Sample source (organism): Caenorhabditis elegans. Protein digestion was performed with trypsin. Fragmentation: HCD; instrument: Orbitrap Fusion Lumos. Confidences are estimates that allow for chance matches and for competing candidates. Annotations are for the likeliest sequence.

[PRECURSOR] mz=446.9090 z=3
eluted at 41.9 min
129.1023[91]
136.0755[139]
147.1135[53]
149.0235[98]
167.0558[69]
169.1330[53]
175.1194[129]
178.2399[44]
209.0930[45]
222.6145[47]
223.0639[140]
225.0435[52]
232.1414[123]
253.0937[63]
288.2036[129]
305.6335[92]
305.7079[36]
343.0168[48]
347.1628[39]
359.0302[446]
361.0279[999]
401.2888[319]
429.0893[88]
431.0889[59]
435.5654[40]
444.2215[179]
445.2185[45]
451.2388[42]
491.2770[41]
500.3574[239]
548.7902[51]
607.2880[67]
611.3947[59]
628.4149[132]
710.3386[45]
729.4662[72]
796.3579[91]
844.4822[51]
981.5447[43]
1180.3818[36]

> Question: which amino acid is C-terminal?
The residue is arginine (R).

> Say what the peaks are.
y1 +R 175.1194
y2 +I 288.2036
y3 +L 401.2888
y4 +V 500.3574
y5 +Q 628.4149
y6 +T 729.4662
y7 +D 844.4822
y8 +H 981.5447
y8^2 491.2770
y9^2 +D 548.7902
b5^2 305.6335
y5-NH3 611.3947

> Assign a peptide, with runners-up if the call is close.
NKDHDTQVLIR
Match probability: 99%

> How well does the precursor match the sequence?
The expected m/z is 446.9090, making the error 0.0 ppm.